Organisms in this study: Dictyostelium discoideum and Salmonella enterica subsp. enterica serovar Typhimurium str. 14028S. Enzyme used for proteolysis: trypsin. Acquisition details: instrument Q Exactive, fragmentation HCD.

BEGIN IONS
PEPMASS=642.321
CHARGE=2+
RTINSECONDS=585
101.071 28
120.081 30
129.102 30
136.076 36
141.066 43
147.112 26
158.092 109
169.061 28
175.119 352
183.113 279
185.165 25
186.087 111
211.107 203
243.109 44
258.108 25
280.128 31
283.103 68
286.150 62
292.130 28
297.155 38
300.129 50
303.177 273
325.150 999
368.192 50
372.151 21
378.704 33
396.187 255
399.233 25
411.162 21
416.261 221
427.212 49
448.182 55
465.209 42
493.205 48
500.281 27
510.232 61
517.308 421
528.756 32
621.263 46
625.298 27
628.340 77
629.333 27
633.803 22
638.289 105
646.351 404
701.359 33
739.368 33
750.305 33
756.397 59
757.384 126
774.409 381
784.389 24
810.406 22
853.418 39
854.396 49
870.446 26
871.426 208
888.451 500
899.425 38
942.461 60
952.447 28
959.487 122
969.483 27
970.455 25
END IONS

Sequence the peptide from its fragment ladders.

Precursor at m/z 642.321 and 2+, hence neutral mass 1282.627 Da.

y series | from C-terminus | start H2O + H+ (19.018):
y1 175.119: +156.101 = R
y2 303.177: +128.058 = Q
y3 416.261: +113.084 = L/I
y4 517.308: +101.047 = T
y5 646.351: +129.043 = E
y6 774.409: +128.058 = Q
y7 888.451: +114.042 = N
y8 959.487: +71.036 = A
Going from the last y ion to the whole peptide (MH+): 324.15 = a stretch that the mass alone does not identify

b series, N-terminal residue first, counted from a proton (1.007):
b? 211.107: +210.100 = a stretch that the mass alone does not identify
b? 325.150: +114.043 = N
b? 396.187: +71.037 = A
b? 510.232: +114.045 = N
b? 638.289: +128.057 = Q

These steps get as far as [gap 210.100]NANQETLQR, leaving the gaps open. I and L are not distinguished.

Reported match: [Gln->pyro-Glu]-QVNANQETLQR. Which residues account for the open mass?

[Gln->pyro-Glu]-QV weighs 210.100, for the gap of 210.100.
Calculated mass 1282.627 Da; observed 1282.627 Da.

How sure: very strong, 99%
Peak annotations:
101.071	imm(Q)
158.092	y1-NH3
175.119	y1
183.113	a2
186.087	internal NA
211.107	b2
243.109	internal NQ
258.108	internal QE
286.150	y2-NH3
297.155	a3
300.129	internal NAN
303.177	y2
325.150	b3
368.192	a4
372.151	internal NQE
378.704	y6-H2O++
396.187	b4
399.233	y3-NH3
416.261	y3
493.205	b5-NH3
500.281	y4-NH3
510.232	b5
517.308	y4
528.756	y9-NH3++
621.263	b6-NH3
628.340	y5-H2O
633.803	p-NH3++
638.289	b6
646.351	y5
750.305	b7-NH3
756.397	y6-H2O
757.384	y6-NH3
774.409	y6
870.446	y7-H2O
871.426	y7-NH3
888.451	y7
942.461	y8-NH3
959.487	y8